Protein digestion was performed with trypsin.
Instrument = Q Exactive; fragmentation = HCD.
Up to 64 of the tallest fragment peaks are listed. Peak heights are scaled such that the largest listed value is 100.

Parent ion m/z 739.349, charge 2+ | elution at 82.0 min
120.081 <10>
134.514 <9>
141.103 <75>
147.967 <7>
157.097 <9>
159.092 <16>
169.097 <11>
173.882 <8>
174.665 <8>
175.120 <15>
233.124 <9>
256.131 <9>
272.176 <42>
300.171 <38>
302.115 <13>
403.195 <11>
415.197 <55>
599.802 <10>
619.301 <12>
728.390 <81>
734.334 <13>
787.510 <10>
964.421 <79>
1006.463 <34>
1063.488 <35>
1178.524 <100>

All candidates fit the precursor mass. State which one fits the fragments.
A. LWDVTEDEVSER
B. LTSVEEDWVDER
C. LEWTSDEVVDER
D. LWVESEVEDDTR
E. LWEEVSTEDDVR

Option A. Matched b and y ions per candidate: 8 for A, 1 for B, 1 for C, 4 for D and 4 for E.

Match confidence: 99%
Fragment ions: 159.092 (immonium W) | 175.120 (y(1)) | 272.176 (a(2)) | 300.171 (b(2)) | 302.115 (int WD) | 415.197 (b(3)) | 619.301 (y(5)) | 734.334 (y(6)) | 964.421 (y(8)) | 1063.488 (y(9)) | 1178.524 (y(10))